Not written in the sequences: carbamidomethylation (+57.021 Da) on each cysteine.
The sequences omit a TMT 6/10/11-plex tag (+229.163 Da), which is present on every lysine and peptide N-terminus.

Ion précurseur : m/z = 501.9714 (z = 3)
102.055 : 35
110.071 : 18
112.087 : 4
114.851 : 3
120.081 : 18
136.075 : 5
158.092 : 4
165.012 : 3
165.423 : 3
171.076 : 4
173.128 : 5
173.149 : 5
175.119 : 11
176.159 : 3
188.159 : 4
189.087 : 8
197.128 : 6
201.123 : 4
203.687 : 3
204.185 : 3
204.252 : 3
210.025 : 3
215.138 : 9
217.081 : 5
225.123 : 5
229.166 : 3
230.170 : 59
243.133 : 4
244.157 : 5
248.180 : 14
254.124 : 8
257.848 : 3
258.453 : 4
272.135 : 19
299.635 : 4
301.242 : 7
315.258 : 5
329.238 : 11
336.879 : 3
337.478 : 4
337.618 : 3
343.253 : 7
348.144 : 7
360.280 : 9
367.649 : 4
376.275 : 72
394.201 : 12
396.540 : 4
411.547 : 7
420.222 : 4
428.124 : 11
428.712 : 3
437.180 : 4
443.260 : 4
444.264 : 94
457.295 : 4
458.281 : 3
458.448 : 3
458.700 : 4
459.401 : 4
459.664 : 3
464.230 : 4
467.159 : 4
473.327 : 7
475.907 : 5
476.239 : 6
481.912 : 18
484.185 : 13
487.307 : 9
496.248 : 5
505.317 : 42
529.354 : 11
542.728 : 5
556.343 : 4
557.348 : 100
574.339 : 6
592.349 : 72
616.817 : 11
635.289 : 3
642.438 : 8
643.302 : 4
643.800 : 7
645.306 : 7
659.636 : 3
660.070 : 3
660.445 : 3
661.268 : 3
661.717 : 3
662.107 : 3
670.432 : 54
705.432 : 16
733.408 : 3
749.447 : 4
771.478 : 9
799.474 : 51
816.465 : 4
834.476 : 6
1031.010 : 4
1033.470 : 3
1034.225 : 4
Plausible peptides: {"VDLIELSEK": "near certain, 99%"}
Modified residues: only the fixed ones | Chemical formula: C62[13C]8H120N12[15N]2O21 | Precursor mass error: -2.5 ppm | Cleavages seen: 8 of 8 | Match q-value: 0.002 | Protein match: Protein virilizer homolog (Virma, A2AIV2) | Taxon: Mus musculus | Neutral mass: 1502.892 Da | Residues the ladder does not order: none
Explained peaks: 557.348 (b3), 444.264 (b2), 376.275 (y1), 592.349 (y3), 230.170 (intact tag), 670.432 (b4), 799.474 (b5), 505.317 (y2), 102.055 (imm(E)), 705.432 (y4), 329.238 (b1), 529.354 (a3), 215.138 (int IE-CO), 771.478 (a5), 487.307 (y2-H2O), 189.087 (int SE-CO), 642.438 (a4), 301.242 (a1), 834.476 (y5), 574.339 (y3-H2O), 217.081 (int SE), 244.157 (y2-H2O²⁺), 173.128 (int LS-CO), 225.123 (int IE-H2O), 816.465 (y5-H2O), 201.123 (int LS), 243.133 (int IE)

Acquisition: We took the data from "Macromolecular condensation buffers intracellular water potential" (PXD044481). The sample is from Mus musculus. Recorded for this sample: material: primary lung fibroblasts; tmt channels: control, hypoosmotic, hyperosmotic, low temperature, high temperature (duplicates) mixed in one run. The enzyme used for digestion was trypsin. MS2 spectra: HCD, acquired on Q Exactive.